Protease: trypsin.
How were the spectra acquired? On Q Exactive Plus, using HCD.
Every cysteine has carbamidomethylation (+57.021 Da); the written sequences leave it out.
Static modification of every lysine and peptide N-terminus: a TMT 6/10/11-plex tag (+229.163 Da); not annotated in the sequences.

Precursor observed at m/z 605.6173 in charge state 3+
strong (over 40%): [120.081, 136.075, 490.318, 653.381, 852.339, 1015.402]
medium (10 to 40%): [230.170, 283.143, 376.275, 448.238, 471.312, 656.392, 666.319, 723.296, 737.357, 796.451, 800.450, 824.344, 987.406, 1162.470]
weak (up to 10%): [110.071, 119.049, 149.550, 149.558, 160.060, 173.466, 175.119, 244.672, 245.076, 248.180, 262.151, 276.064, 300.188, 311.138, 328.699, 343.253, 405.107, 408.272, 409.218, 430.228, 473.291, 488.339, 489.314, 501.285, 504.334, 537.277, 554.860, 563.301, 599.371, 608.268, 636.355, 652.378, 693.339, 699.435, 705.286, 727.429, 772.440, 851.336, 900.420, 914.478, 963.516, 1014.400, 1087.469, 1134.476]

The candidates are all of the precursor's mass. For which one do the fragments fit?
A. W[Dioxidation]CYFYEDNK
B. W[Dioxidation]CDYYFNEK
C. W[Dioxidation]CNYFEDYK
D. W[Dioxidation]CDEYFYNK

Selected: D, W[Dioxidation]CDEYFYNK. Compare the matched b and y ions: 4 for A, 4 for B, 3 for C and 11 for D.

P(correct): 0.90
Matched peaks:
* 136.075 = imm(Y)
* 852.339 = b(4)
* 490.318 = y(2)
* 653.381 = y(3)
* 120.081 = imm(F)
* 1015.402 = b(5)
* 723.296 = b(3)
* 376.275 = y(1)
* 230.170 = whole tag
* 800.450 = y(4)
* 448.238 = b(1)
* 987.406 = a(5)
* 1162.470 = b(6)
* 824.344 = a(4)
* 283.143 = internal YF-28
* 473.291 = y(2)-17
* 636.355 = y(3)-17
* 1134.476 = a(6)
* 608.268 = b(2)
* 405.107 = internal CDE
* 705.286 = b(3)-18
* 963.516 = y(5)
* 245.076 = internal DE
* 311.138 = internal YF
* 276.064 = internal CD